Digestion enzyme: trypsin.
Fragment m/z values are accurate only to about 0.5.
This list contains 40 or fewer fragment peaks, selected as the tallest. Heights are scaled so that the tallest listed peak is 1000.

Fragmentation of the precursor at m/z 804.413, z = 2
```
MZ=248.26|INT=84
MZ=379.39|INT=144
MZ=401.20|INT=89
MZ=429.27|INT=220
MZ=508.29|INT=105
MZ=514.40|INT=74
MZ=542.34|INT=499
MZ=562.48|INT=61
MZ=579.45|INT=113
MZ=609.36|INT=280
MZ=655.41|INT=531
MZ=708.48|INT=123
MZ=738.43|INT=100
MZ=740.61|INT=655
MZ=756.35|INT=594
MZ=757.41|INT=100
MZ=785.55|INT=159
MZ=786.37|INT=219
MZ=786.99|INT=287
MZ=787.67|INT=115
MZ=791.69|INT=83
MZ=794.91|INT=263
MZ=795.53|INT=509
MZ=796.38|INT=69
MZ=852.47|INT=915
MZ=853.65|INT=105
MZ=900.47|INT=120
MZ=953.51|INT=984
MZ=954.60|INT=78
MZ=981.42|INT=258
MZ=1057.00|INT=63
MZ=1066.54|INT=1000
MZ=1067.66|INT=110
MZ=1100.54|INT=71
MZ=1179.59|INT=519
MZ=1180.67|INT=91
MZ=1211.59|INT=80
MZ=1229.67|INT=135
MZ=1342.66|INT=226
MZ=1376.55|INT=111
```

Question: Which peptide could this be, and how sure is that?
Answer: GAHYIITGSVTEFGR - very high, 99%

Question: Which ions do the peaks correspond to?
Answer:
248.26  b(3)-H2O
379.39  y(3)
401.20  a(4)
429.27  b(4)
508.29  y(4)
514.40  a(5)
542.34  b(5)
609.36  y(5)
655.41  b(6)
708.48  y(6)
738.43  b(7)-H2O
740.61  y(13)²⁺
756.35  b(7)
757.41  b(7) M+1
785.55  a(8)
852.47  y(8)
853.65  y(8) M+1
900.47  b(9)
953.51  y(9)
954.60  y(9) M+1
981.42  b(10)-H2O
1066.54  y(10)
1067.66  y(10) M+1
1100.54  b(11)
1179.59  y(11)
1180.67  y(11) M+1
1211.59  b(12)-H2O
1229.67  b(12)
1342.66  y(12)
1376.55  b(13)

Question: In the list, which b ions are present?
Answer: b4, b5, b6, b7, b9, b11, b12 and b13.

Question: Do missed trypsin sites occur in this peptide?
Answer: There are none.